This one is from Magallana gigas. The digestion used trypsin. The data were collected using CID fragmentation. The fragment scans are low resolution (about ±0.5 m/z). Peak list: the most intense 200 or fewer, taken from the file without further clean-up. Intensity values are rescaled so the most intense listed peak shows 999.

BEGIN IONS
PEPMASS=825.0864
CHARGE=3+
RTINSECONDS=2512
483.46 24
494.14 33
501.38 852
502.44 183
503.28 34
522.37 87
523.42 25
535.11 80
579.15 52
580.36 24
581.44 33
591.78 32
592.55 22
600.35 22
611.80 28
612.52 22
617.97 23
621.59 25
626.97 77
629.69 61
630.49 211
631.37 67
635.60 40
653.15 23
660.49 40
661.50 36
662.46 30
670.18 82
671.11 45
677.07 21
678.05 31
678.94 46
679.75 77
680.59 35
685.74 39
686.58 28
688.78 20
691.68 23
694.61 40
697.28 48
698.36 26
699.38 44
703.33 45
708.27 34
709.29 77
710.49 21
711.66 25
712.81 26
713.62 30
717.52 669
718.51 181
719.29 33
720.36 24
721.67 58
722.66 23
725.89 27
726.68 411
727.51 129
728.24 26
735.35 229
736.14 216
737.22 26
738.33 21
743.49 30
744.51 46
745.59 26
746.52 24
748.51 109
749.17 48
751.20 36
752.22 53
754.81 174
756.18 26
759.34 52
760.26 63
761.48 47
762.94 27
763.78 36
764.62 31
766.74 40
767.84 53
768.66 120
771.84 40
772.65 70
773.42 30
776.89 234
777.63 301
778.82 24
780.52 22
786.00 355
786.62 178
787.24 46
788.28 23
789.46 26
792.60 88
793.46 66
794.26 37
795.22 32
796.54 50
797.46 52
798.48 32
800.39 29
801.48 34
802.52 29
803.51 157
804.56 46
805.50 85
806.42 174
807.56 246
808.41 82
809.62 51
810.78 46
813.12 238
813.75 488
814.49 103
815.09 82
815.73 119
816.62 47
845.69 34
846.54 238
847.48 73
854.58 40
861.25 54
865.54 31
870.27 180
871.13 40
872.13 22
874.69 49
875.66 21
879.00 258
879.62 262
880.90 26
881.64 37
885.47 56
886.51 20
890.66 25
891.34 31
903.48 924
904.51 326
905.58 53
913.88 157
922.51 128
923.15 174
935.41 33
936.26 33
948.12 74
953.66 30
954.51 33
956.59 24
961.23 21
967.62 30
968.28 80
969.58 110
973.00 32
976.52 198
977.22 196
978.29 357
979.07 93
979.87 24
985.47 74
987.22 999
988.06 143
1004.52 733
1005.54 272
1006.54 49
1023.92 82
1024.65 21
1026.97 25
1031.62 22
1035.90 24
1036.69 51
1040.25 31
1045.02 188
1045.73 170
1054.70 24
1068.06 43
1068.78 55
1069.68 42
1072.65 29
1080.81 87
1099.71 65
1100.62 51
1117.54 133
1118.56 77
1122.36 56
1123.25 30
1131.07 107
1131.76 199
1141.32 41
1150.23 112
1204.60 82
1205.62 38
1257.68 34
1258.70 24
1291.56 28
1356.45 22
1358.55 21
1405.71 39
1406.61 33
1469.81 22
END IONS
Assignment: VITAHGFKVDNSSLTGESEPQTR (confidence 99%)
Modifications: none
Molecular formula: C105H169N31O38
Error: +5.2 ppm
Share of listed intensity explained: 48%
Bond coverage: 16 of 22
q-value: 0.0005
Observed mass: 2472.237 Da
Marked peaks: 501.38 y4; 630.49 y5; 717.52 y6; 846.54 y7; 903.48 y8; 1004.52 y9; 1117.54 y10; 1204.60 y11; 976.52 y18^2; 1045.02 y19^2; 1080.81 y20^2; 1131.07 y21^2; 754.81 y21^3; 522.37 b5; 854.58 b8; 953.66 b9; 1068.78 b10; 535.11 b10^2; 786.00 b15^2; 814.49 b16^2; 879.00 b17^2; 922.51 b18^2; 987.22 b19^2; 1150.23 b22^2; 670.18 b13-H2O^2; 870.27 b17-H2O^2; 978.29 b19-H2O^2; 726.68 b14-H2O^2 or b7; 502.44 y4 isotope; 523.42 b5 isotope; 631.37 y5 isotope; 718.51 y6 isotope; 847.48 y7 isotope; 904.51 y8 isotope; 1005.54 y9 isotope; 1069.68 b10 isotope; 1118.56 y10 isotope; 1205.62 y11 isotope